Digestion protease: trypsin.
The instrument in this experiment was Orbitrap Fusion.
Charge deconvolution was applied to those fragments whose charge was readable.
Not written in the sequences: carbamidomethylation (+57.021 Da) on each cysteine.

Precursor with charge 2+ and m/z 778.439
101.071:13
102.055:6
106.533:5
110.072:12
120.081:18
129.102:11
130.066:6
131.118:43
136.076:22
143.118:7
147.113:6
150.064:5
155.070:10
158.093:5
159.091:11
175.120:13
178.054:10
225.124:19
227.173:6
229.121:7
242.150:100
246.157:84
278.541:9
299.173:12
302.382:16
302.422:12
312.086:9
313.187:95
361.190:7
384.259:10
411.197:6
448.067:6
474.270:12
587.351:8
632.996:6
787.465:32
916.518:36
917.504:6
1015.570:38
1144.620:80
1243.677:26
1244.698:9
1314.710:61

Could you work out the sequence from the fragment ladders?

Precursor m/z 778.439, charge 2+, neutral mass 1554.863 Da.

Start at 19.018 (water plus a proton) and follow the y series from the C-terminus:
y1 175.120: +156.102 = R
y2 246.157: +71.037 = A
y3 361.190: +115.033 = D
y4 474.270: +113.080 = L/I
y5 587.351: +113.081 = L/I
y7 787.465: +200.114 = perhaps L/I + S, or T + V (order unknown)
y8 916.518: +129.053 = E
y9 1015.570: +99.052 = V
y10 1144.620: +129.050 = E
y11 1243.677: +99.057 = V
y12 1314.710: +71.033 = A
End of the y ladder to MH+: 241.16 = perhaps K + L/I, or L/I + Q (order unknown)

Reading from the N-terminal end, the b series starts at a proton (1.007):
b2 242.150: +241.143 = perhaps L/I + Q (order unknown)
b3 313.187: +71.037 = A

Putting the steps together: <gap 241.143>AVEVE<gap 200.114>LLDAR. This is not a full sequence. Mass does not tell L from I, so L stands for either.

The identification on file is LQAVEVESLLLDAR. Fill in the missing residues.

LQ weighs 241.143, for the gap of 241.143.
SL weighs 200.116, for the gap of 200.114.
The whole peptide comes to 1554.862 Da, against 1554.863 measured.

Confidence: firm
Marked peaks: 101.071 -> Q immonium | 102.055 -> E immonium | 158.093 -> y1-NH3 | 175.120 -> y1 | 225.124 -> b2-NH3 | 227.173 -> internal-LL | 242.150 -> b2 | 246.157 -> y2 | 299.173 -> internal-QAV | 313.187 -> b3 | 361.190 -> y3 | 474.270 -> y4 | 587.351 -> y5 | 787.465 -> y7 | 916.518 -> y8 | 1015.570 -> y9 | 1144.620 -> y10 | 1243.677 -> y11 | 1314.710 -> y12